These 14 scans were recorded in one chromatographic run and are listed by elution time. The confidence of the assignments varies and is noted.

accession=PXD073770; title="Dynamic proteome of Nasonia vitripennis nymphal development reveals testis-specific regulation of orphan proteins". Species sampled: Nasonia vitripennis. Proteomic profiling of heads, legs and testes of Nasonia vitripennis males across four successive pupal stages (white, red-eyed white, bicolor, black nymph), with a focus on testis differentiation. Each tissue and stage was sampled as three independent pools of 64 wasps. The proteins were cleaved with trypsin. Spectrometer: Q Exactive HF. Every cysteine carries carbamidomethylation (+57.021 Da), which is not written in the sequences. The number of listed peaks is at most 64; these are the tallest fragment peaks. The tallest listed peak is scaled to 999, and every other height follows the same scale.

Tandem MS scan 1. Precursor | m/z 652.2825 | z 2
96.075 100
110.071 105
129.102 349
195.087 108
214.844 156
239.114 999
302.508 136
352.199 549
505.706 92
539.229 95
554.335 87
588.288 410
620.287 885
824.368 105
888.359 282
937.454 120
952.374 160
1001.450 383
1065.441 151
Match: THLGHEM(ox)MGM(ox)K [tentative, 40%]; THLGHEMM(ox)GM(ox)K [speculative, 35%]; THLGHEM(ox)M(ox)GMK [speculative, 15%]
The doubt is over which residue is modified.
Identified fragments, taking the likeliest candidate:
  110.071 Imm-H
  129.102 y1-H2O
  239.114 b2
  352.199 b3
  505.706 b9 2+
  620.287 precursor-CH4SO 2+
  952.374 y8
  1001.450 y9-CH4SO
  1065.441 y9

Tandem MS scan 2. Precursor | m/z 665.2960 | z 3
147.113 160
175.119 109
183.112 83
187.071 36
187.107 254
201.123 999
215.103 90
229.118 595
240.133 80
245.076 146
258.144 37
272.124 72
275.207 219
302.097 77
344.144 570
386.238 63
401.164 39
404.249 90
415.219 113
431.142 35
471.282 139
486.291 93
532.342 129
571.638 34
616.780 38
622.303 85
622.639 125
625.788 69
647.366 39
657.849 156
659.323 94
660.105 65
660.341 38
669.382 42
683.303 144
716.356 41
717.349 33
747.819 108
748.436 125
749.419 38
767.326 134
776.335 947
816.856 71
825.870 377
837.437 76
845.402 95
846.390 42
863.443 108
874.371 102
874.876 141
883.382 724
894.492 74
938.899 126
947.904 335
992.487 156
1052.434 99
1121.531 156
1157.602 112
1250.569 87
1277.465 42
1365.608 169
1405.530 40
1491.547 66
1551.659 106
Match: VEDVGEDEEEDTDKEKK [firm, 99%]
Modified residues: none
Mass error: +0.7 ppm
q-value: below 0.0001
Identified fragments:
  147.113 y1
  187.071 GE internal
  187.107 DV-CO internal
  201.123 a2
  215.103 DV internal
  229.118 b2
  240.133 KE-H2O internal
  245.076 ED internal
  258.144 KE internal
  272.124 DVG internal
  275.207 y2
  302.097 GED internal
  344.144 b3
  386.238 y3-H2O
  401.164 EDVG internal
  404.249 y3
  431.142 GEDE internal
  532.342 y4
  616.780 y10-H2O 2+
  625.788 y10 2+
  647.366 y5
  683.303 y11 2+
  747.819 y12 2+
  767.326 y13-H2O 2+
  776.335 y13 2+
  816.856 y14-H2O 2+
  825.870 y14 2+
  863.443 y7
  874.371 y15-H2O 2+
  874.876 y15-NH3 2+
  883.382 y15 2+
  938.899 y16-H2O 2+
  947.904 y16 2+
  992.487 y8
  1121.531 y9
  1250.569 y10
  1365.608 y11
  1551.659 y13

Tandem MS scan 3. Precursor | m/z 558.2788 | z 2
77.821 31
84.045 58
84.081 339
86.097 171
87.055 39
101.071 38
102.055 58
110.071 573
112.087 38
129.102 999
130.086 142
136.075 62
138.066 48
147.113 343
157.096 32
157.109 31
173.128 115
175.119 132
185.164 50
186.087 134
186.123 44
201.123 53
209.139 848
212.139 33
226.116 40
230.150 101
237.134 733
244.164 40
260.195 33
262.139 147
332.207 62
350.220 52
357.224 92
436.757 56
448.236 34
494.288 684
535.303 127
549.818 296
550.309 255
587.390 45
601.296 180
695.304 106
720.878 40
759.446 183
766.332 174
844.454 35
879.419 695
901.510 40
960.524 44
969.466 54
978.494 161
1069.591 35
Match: HVLASCSVDK [firm, 99%]
Modified residues: only the fixed ones
Mass error: -0.9 ppm
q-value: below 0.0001
Identified fragments:
  84.081 Imm-K-NH3
  86.097 Imm-L/I
  110.071 Imm-H
  129.102 y1-H2O
  130.086 y1-NH3
  147.113 y1
  209.139 a2
  237.134 b2
  262.139 y2
  332.207 b3-H2O
  350.220 b3
  448.236 y4
  695.304 y6
  766.332 y7
  879.419 y8
  978.494 y9

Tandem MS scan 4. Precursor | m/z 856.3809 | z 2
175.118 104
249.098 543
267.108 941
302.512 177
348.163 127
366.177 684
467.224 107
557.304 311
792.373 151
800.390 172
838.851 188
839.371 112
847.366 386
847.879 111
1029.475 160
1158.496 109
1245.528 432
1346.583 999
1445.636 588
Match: EHVTSENDNEGPVER [firm, 99%]
Modified residues: none
Mass error: +1.6 ppm
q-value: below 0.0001
Identified fragments:
  175.118 y1
  249.098 b2-H2O
  267.108 b2
  348.163 b3-H2O
  366.177 b3
  467.224 b4
  557.304 y5
  800.390 y7
  847.366 precursor-H2O 2+
  1158.496 y10
  1245.528 y11
  1346.583 y12
  1445.636 y13

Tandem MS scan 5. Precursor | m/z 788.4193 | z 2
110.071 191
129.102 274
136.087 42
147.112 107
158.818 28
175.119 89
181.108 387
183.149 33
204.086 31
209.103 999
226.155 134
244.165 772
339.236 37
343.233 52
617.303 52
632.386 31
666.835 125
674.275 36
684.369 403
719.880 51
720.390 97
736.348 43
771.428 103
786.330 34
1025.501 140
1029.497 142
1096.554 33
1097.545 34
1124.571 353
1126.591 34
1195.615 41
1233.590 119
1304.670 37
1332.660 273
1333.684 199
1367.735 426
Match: HAPLKGHVYDDVPK [firm, 99%]
Modified residues: none
Mass error: +2.2 ppm
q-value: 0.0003
Identified fragments:
  110.071 Imm-H
  129.102 y1-H2O
  147.112 y1
  181.108 a2
  209.103 b2
  226.155 y2-H2O
  244.165 y2
  339.236 PLK internal
  343.233 y3
  617.303 b11 2+
  632.386 PLKGHV internal
  666.835 b12 2+
  684.369 y12 2+
  719.880 y13 2+
  736.348 y6
  1029.497 y9
  1233.590 b11
  1304.670 a12
  1332.660 b12
  1367.735 y12

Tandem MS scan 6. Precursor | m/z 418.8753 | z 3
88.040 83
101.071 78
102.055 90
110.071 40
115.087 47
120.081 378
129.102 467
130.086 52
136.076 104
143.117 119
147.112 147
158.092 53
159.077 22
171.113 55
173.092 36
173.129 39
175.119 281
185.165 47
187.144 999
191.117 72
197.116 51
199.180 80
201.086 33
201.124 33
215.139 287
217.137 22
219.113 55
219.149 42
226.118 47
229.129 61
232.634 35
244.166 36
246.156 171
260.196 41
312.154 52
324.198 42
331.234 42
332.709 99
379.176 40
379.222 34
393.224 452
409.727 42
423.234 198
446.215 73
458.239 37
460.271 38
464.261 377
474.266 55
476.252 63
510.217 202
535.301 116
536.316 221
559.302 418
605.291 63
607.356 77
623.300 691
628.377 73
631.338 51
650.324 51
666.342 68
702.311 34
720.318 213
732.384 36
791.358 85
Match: KFAEEDAAFAR [firm, 99%]
Modified residues: none
Mass error: +0.0 ppm
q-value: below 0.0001
Identified fragments:
  88.040 Imm-D
  102.055 Imm-E
  120.081 Imm-F
  158.092 y1-NH3
  175.119 y1
  197.116 y3 2+
  229.129 y2-NH3
  232.634 y4 2+
  246.156 y2
  393.224 y3
  458.239 b4-H2O
  464.261 y4
  476.252 b4
  535.301 y5
  605.291 b5
  650.324 y6
  702.311 b6-H2O
  720.318 b6
  791.358 b7

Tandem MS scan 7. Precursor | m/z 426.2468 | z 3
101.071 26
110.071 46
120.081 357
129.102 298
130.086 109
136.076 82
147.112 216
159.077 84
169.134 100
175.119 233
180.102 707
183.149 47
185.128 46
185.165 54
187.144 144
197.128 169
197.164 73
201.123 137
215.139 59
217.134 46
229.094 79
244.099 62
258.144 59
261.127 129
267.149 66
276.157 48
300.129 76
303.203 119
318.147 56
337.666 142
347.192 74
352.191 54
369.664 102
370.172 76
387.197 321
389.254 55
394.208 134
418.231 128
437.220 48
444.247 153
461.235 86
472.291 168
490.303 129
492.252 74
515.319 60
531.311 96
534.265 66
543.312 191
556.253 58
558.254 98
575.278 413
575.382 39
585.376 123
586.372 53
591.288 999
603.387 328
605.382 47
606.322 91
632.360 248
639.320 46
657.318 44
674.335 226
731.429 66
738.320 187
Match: KFLTLVNNAEK [firm, 99%]
Modified residues: none
Mass error: -0.1 ppm
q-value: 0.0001
Identified fragments:
  120.081 Imm-F
  129.102 y1-H2O
  130.086 y1-NH3
  147.112 y1
  258.144 y2-H2O
  276.157 y2
  300.129 NNA internal
  347.192 y3
  389.254 b3
  461.235 y4
  472.291 b4-H2O
  490.303 b4
  558.254 y5-NH3
  575.278 y5
  585.376 b5-H2O
  603.387 b5
  657.318 y6-NH3
Further peaks fit a co-eluting peptide: KTDVVVTIDGVK (3+), giving y3 303.203, y4 418.231, b4 444.247, y5 531.311, b5 543.312, y6 632.360, y7 731.429

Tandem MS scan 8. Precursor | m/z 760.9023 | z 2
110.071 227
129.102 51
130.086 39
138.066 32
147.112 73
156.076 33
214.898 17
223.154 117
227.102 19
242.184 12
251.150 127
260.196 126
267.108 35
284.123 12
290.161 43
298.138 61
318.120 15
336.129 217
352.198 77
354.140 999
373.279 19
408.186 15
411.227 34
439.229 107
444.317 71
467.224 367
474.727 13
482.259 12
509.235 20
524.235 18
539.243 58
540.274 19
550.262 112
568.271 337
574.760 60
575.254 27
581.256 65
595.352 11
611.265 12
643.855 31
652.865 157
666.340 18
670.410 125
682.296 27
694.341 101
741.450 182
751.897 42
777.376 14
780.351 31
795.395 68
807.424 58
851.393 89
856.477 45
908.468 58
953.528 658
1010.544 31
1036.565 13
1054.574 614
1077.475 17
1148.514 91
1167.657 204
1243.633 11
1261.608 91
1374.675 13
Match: SEHITPDAPEAIIK [firm, 99%]
Modified residues: none
Mass error: +1.2 ppm
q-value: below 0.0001
Identified fragments:
  110.071 Imm-H
  129.102 y1-H2O
  130.086 y1-NH3
  147.112 y1
  223.154 HI-CO internal
  227.102 PE internal
  242.184 y2-H2O
  251.150 HI internal
  260.196 y2
  267.108 EH internal
  284.123 PDA internal
  298.138 APE internal
  336.129 b3-H2O
  352.198 HIT internal
  354.140 b3
  373.279 y3
  439.229 a4
  444.317 y4
  467.224 b4
  474.727 b9 2+
  539.243 b10 2+
  540.274 a5
  550.262 b5-H2O
  568.271 b5
  574.760 b11 2+
  581.256 PDAPEA internal
  643.855 y12-H2O 2+
  652.865 y12 2+
  670.410 y6
  741.450 y7
  751.897 precursor-H2O 2+
  780.351 b7
  851.393 b8
  856.477 y8
  953.528 y9
  1036.565 y10-H2O
  1054.574 y10
  1077.475 b10
  1148.514 b11
  1167.657 y11
  1261.608 b12
  1374.675 b13

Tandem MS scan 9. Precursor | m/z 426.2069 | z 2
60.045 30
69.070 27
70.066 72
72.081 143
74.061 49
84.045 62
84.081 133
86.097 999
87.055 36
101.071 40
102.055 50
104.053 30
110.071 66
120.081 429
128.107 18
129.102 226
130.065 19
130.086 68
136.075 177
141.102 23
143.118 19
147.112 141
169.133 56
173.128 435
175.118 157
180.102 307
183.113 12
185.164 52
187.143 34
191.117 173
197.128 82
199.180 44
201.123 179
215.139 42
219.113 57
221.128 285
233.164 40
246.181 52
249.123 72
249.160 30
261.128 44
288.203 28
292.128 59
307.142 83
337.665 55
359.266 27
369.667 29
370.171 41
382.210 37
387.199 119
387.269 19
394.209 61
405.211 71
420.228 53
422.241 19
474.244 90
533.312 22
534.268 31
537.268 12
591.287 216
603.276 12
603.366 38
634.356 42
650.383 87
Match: LM(ox)GFPDR [fair, 75%]
Identified fragments:
  70.066 Imm-P
  86.097 Imm-L/I
  104.053 Imm-M
  120.081 Imm-F
  175.118 y1
  197.128 b2-CH4SO
  261.128 b2
  337.665 y6-CH4SO 2+
  369.667 y6 2+
  370.171 y3-NH3
  387.199 y3
  394.209 precursor-CH4SO 2+
  534.268 y4
  591.287 y5

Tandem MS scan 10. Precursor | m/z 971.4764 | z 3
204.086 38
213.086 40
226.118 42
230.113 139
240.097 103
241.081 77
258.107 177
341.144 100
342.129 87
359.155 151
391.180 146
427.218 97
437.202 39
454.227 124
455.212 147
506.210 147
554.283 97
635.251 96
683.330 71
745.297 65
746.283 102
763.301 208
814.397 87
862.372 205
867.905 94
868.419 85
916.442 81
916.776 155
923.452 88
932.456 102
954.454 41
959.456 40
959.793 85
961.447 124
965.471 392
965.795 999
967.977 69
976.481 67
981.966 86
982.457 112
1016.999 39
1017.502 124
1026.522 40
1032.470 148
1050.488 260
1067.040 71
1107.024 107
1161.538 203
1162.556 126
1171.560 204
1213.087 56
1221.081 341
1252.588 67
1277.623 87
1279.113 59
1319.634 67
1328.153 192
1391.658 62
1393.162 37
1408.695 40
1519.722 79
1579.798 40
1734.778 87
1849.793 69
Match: QETIVELHLDTEQSKEAVVQEDKDE [firm, 99%]
Modified residues: none
Mass error: +4.8 ppm
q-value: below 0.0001
Identified fragments:
  230.113 a2
  240.097 b2-H2O
  241.081 b2-NH3
  258.107 b2
  341.144 b3-H2O
  342.129 b3-NH3
  359.155 b3
  391.180 y3
  454.227 b4-H2O
  455.212 b4-NH3
  506.210 y4
  554.283 b5-NH3
  635.251 y5
  683.330 b6-NH3
  745.297 y6-H2O
  746.283 y6-NH3
  763.301 y6
  862.372 y7
  867.905 y15 2+
  932.456 b16-NH3 2+
  961.447 y8
  965.471 precursor-H2O 3+
  965.795 precursor-NH3 3+
  967.977 b17-NH3 2+
  976.481 b17 2+
  981.966 y17 2+
  1016.999 b18-H2O 2+
  1017.502 b18-NH3 2+
  1032.470 y9
  1050.488 y18 2+
  1067.040 b19-NH3 2+
  1107.024 y19 2+
  1161.538 y10
  1162.556 y20-H2O 2+
  1171.560 y20 2+
  1221.081 y21 2+
  1252.588 b22-H2O 2+
  1277.623 y22 2+
  1319.634 y23-NH3 2+
  1328.153 y23 2+
  1391.658 b12-NH3
  1408.695 b12
  1519.722 b13-NH3
  1734.778 y15
  1849.793 y16

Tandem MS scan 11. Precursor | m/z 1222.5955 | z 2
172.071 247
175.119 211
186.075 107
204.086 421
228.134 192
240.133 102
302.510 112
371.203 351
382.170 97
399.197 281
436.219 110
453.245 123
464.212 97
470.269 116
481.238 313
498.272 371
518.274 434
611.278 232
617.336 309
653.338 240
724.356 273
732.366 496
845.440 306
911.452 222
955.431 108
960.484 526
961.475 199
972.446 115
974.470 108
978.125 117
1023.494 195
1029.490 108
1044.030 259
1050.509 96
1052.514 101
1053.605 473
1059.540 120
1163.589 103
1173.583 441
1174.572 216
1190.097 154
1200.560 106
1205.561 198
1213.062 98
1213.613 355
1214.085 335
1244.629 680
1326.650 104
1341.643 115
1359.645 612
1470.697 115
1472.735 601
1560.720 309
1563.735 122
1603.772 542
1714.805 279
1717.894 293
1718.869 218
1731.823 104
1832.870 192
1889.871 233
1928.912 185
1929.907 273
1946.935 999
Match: GNLNVGGTQMLDANVDIDVFHSK [firm, 99%]
Modified residues: none
Mass error: -1.5 ppm
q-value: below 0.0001
Identified fragments:
  172.071 b2
  228.134 NL internal
  371.203 y3
  382.170 b4-NH3
  399.197 b4
  470.269 a5
  481.238 b5-NH3
  498.272 b5
  518.274 y4
  617.336 y5
  732.366 y6
  845.440 y7
  955.431 b10-NH3
  960.484 y8
  972.446 b10
  1023.494 y19 2+
  1059.540 y9
  1173.583 y10
  1200.560 b12
  1214.085 precursor-NH3 2+
  1244.629 y11
  1341.643 y12-H2O
  1359.645 y12
  1472.735 y13
  1603.772 y14
  1714.805 y15-NH3
  1731.823 y15
  1832.870 y16
  1889.871 y17
  1928.912 y18-H2O
  1929.907 y18-NH3
  1946.935 y18

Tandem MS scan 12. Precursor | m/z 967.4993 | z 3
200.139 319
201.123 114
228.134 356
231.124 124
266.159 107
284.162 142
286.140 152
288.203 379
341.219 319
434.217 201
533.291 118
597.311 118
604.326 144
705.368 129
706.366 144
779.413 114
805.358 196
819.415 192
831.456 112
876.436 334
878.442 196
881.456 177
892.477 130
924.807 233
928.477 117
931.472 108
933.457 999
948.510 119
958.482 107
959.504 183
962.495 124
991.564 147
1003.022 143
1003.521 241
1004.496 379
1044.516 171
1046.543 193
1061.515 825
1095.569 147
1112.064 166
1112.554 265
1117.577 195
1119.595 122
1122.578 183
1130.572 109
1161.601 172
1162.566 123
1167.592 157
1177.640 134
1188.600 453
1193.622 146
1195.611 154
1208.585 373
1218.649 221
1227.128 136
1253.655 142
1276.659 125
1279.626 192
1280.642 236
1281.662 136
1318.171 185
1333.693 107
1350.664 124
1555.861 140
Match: KHEALVSDLEAFASTIAALKEQAAACR [good, 90%]
Modified residues: only the fixed ones
Mass error: -3.5 ppm
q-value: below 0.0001
Identified fragments:
  266.159 b2
  597.311 b11 2+
  706.366 b13 2+
  805.358 y7
  881.456 y17-NH3 2+
  892.477 b17 2+
  924.807 y26 3+
  933.457 y8
  1046.543 y9
  1112.064 y21 2+
  1117.577 y10
  1122.578 b10
  1161.601 y22 2+
  1188.600 y11
  1193.622 b11
  1253.655 y24 2+
  1318.171 y25 2+
Further peaks fit a co-eluting peptide: NLISSPLSAHVVLSMAAFGAGGNTAVQMR (3+), giving b2 228.134, b3 341.219, y3 434.217, y5 604.326, y6 705.368, y7 819.415, y8 876.436, y10 1004.496, y11 1061.515, y12 1208.585, y13 1279.626, y14 1350.664

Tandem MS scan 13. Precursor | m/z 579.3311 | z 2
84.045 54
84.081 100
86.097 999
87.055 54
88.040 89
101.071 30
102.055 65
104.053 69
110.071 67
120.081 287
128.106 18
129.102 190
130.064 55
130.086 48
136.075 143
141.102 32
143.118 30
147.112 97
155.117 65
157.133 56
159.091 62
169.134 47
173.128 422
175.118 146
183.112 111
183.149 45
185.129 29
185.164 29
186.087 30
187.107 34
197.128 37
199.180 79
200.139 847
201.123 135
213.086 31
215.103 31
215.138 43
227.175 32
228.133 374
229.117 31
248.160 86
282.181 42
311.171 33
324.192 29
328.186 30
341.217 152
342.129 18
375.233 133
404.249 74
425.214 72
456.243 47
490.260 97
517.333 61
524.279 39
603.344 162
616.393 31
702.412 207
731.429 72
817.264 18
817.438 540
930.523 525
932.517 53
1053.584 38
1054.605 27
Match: NLLDVIDSIR [firm, 99%]
Modified residues: none
Mass error: +2.1 ppm
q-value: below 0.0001
Identified fragments:
  86.097 Imm-L/I
  87.055 a1
  88.040 Imm-D
  173.128 SI-CO internal
  175.118 y1
  183.112 SI-H2O internal
  187.107 DV-CO internal
  199.180 LL-CO internal
  200.139 a2
  201.123 SI internal
  215.103 DV internal
  227.175 LL internal
  228.133 b2
  229.117 LD internal
  324.192 b3-NH3
  328.186 LDV internal
  341.217 b3
  375.233 y3
  456.243 b4
  490.260 y4
  603.344 y5
  702.412 y6
  817.438 y7
  930.523 y8

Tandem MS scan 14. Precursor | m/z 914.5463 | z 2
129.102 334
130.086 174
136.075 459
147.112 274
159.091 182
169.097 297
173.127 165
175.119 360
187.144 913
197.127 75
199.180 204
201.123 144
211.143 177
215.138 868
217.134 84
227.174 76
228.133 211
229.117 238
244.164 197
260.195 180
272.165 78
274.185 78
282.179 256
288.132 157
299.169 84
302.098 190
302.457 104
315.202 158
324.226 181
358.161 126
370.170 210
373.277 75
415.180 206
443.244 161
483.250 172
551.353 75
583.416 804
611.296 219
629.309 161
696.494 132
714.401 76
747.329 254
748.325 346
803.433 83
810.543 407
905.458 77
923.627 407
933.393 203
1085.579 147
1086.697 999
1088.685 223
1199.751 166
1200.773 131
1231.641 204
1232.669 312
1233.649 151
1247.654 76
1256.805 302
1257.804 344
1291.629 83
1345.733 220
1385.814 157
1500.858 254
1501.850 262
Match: TLLDEGIYINLPLLIK [firm, 99%]
Modified residues: none
Mass error: +1.3 ppm
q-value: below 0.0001
Identified fragments:
  129.102 y1-H2O
  130.086 y1-NH3
  136.075 Imm-Y
  147.112 y1
  187.144 a2
  197.127 b2-H2O
  199.180 LL-CO internal
  201.123 LD-CO internal
  211.143 LP internal
  215.138 b2
  227.174 LL internal
  228.133 IN internal
  229.117 LD internal
  260.195 y2
  302.098 DEG internal
  324.226 LPL internal
  358.161 LDE internal
  373.277 y3
  415.180 LDEG internal
  443.244 b4
  583.416 y5
  611.296 b6-H2O
  629.309 b6
  696.494 y6
  810.543 y7
  905.458 b8
  923.627 y8
  1086.697 y9
  1199.751 y10
  1256.805 y11
  1257.804 y11 M+1
  1385.814 y12
  1500.858 y13
  1501.850 y13 M+1